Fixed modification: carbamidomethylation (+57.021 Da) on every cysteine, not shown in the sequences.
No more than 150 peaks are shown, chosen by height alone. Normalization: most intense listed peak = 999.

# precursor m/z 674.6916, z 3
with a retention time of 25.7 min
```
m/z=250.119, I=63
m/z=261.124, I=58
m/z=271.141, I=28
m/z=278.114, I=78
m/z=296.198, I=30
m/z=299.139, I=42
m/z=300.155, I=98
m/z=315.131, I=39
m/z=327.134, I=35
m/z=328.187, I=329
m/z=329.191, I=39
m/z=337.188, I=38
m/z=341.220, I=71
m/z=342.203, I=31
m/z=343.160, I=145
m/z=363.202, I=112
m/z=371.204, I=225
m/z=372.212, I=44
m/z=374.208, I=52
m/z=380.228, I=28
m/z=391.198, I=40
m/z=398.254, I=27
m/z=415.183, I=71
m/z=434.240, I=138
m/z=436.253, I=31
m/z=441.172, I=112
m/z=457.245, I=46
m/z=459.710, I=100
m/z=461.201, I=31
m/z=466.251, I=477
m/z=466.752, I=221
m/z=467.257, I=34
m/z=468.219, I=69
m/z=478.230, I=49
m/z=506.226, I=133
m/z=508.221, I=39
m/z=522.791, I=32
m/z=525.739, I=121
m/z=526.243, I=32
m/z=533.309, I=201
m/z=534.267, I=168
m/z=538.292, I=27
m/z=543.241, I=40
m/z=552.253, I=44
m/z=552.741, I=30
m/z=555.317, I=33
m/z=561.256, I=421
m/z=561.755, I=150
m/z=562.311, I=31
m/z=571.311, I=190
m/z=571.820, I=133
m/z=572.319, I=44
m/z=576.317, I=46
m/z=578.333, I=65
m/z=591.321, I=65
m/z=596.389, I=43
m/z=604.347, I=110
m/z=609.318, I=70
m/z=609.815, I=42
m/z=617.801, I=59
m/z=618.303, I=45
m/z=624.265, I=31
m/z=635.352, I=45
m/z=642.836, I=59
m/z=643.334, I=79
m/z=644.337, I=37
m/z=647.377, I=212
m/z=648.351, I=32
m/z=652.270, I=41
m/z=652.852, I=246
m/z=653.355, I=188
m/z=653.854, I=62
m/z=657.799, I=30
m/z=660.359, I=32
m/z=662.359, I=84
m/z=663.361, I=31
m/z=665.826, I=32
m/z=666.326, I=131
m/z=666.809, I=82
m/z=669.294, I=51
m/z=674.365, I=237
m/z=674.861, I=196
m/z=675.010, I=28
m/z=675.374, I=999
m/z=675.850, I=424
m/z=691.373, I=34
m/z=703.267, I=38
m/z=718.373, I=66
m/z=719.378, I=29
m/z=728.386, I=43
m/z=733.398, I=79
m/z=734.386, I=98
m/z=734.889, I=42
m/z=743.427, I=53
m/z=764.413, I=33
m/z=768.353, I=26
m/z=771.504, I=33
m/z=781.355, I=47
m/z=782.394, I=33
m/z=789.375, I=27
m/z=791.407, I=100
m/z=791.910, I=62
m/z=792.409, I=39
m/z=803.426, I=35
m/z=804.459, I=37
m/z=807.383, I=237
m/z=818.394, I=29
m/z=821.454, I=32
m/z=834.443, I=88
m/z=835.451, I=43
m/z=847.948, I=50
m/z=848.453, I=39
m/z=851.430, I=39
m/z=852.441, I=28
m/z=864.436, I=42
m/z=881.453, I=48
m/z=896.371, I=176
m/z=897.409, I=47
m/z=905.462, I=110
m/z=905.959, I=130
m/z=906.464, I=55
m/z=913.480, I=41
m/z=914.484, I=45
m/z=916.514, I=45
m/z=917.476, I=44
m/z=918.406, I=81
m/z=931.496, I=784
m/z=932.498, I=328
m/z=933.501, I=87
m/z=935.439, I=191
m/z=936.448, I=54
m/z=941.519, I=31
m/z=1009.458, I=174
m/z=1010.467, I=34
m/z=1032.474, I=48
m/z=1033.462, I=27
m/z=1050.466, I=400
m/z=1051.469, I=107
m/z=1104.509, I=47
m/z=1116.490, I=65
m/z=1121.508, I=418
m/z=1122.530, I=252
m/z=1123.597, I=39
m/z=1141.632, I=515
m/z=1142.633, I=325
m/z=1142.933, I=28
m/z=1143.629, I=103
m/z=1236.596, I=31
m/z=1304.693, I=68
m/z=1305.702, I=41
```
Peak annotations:
ion	m/z
y5	591.321
y6	662.359
y7	733.398
y8	834.443
y9	931.496
y9 2+	466.251
y10 2+	522.791
y11	1141.632
y12	1304.693
y12 2+	652.852
y13 2+	734.386
y14 2+	791.407
y15 2+	847.948
y16 2+	905.462
b3	328.187
b5	555.317
b6	718.373
y9-H2O	913.480
y9-H2O 2+	457.245
y11-H2O 2+	562.311
y14-H2O 2+	782.394
b5-NH3	538.292
int(IDL)	342.203
int(DLN)	343.160
int(YPI)	374.208
int(LNY)	391.198
int(DLNY)	506.226
b3 iso1	329.191
y9 2+ iso1	466.752
y9 2+ iso2	467.257
y12 2+ iso1	653.355
y12 2+ iso2	653.854
y6 iso1	663.361
b6 iso1	719.378
y13 2+ iso1	734.889
y14 2+ iso1	791.910
y14 2+ iso2	792.409
y8 iso1	835.451
y15 2+ iso1	848.453
y16 2+ iso1	905.959
y16 2+ iso2	906.464
y9-H2O iso1	914.484
y9 iso1	932.498
y9 iso2	933.501
y11 iso1	1142.633
y11 iso2	1143.629
y12 iso1	1305.702
Peptide call: VIDLNYYPIPTAASSNKR (confidence 99%)
Mods: none; Molecular formula: C91H144N24O28; Error: -2.6 ppm; Cleavages seen: 12 of 17; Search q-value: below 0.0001; Observed mass: 2021.053 Da; Order not shown by the fragments: V1-I2, S14-R18

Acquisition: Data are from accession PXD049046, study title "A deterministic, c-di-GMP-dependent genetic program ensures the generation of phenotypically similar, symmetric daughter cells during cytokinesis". The sample was obtained from Myxococcus xanthus. Experimental condition: material: cells; treatment: biotin 100 µM and cephalexin 35 µg/ml; time: 4 h; medium: 1% CTT liquid medium; extract: streptavidin enrichment of biotinylated proteins, on-bead tryptic digest. Digestion: trypsin. How were the spectra acquired? On Orbitrap Exploris 480, using HCD.